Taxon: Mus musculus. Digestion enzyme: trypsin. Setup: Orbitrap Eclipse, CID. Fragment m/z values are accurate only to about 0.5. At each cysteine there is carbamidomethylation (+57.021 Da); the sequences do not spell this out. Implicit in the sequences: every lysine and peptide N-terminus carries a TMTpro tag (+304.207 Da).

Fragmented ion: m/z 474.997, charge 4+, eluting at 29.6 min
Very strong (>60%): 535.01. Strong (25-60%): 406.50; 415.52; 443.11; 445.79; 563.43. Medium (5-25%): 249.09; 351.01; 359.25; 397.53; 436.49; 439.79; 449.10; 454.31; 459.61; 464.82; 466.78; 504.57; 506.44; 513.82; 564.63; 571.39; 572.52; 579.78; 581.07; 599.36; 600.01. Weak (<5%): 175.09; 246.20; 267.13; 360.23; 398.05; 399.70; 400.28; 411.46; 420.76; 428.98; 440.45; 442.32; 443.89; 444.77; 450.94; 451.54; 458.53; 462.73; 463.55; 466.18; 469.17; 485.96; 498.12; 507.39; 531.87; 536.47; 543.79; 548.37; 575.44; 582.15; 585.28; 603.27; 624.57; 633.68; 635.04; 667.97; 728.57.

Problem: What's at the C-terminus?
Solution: Arginine, R.

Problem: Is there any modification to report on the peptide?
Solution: None.

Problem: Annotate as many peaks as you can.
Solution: 175.09 [y1 +R], 246.20 [y2 +A], 359.25 [y3 +I], 506.44 [y4 +F], 563.43 [y5 +G], 415.52 [y7(2+) +EH], 443.11 [y11(3+)], 442.32 [b1 +H], 571.39 [b2 +E], 535.01 [b6(2+)], 445.79 [b8(3+) +EH], 406.50 [y7-18(2+)], 351.01 [y6(2+) or b3(2+)], 599.36 [y10(2+) or b7(2+)], 360.23 [y3 iso1], 507.39 [y4 iso1], 572.52 [b2 iso1]

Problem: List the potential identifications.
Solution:
1) HEERPDEHGFIAR | 0.99

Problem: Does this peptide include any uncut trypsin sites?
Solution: Missed cleavages: none.

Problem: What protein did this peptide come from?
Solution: Heat shock protein beta-6 (Hspb6, Q5EBG6), residues 103 to 115.

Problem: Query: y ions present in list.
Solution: y1, y2, y3, y4, y5, y7 and y11.

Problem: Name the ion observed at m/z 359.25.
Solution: At m/z 359.25 the ion is y3, which denotes the last 3 residues (IAR), charge 1+.